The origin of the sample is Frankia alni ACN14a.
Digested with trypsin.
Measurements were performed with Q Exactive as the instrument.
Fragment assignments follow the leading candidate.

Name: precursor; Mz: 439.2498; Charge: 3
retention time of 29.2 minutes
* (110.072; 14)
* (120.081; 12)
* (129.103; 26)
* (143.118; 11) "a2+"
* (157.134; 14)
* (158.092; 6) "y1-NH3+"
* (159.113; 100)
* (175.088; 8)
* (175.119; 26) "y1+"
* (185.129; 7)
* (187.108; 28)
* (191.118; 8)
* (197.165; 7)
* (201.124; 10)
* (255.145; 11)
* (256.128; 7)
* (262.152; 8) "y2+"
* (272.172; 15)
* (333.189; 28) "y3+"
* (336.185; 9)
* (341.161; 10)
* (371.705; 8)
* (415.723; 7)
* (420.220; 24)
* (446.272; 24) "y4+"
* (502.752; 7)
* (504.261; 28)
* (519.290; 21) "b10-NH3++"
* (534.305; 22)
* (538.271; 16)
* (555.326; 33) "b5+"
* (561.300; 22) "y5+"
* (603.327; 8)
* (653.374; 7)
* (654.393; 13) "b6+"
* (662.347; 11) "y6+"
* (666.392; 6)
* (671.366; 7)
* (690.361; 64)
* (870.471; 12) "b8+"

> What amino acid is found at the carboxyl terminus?
Arginine, symbol R.

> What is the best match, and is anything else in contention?
VARVEVTDLASR (confidence 99%)

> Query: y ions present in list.
y1, y2, y3, y4, y5 and y6.

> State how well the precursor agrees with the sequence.
The theoretical value, m/z 439.2491, yields a relative error of +1.5 ppm.